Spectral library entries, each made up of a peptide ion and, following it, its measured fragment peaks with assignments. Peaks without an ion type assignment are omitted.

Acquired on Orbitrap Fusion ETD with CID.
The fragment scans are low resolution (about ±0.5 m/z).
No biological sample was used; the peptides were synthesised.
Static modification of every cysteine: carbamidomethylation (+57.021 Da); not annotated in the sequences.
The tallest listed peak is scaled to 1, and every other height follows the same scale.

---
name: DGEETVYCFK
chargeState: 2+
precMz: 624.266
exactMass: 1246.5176
mz: [302.2, 431.1, 454.2, 514.2, 532.2, 538.4, 613.2, 614.1, 615.1, 617.3, 618.3, 716.3, 717.4, 776.3, 794.4, 817.4, 818.4, 946.4, 947.4]
int: [0.11, 0.20, 0.27, 0.16, 0.22, 0.11, 0.43, 0.16, 0.85, 1.00, 0.30, 0.35, 0.15, 0.12, 0.16, 0.42, 0.20, 0.29, 0.13]
assignment: ["b3", "b4", "y3", "b5-H2O", "b5", "y8 2+", "b6-H2O", "b6-H2O isotope", "precursor-H2O 2+", "y4", "y4 isotope", "y5", "y5 isotope", "b7-H2O", "b7", "y6", "y6 isotope", "y7", "y7 isotope"]
Assignment confidence: confident

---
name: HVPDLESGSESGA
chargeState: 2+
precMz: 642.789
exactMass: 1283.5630
mz: [234.1, 562.3, 569.8, 594.3, 598.3, 633.7, 691.3, 692.3, 723.3, 778.4, 835.4, 922.4, 1051.4, 1052.4, 1138.5]
int: [0.10, 0.11, 0.46, 0.34, 0.33, 1.00, 0.34, 0.12, 0.10, 0.12, 0.08, 0.12, 0.34, 0.12, 0.10]
assignment: ["y3", "b5", "b11 2+", "y7", "b12 2+", "precursor-H2O 2+", "b6", "b6 isotope", "y8", "b7", "b8", "b9", "b10", "b10 isotope", "b11"]
Assignment confidence: confident

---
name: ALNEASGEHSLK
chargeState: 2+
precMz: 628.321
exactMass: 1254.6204
mz: [329.2, 536.4, 613.2, 619.1, 757.4, 828.4, 909.4]
int: [0.15, 0.26, 0.14, 1.00, 0.19, 0.20, 0.12]
assignment: ["y3-H2O", "y10 2+", "y5", "precursor-H2O 2+", "y7", "y8", "b9"]
Assignment confidence: probable
Not ruled out: QTGKLSMSEKF, unlikely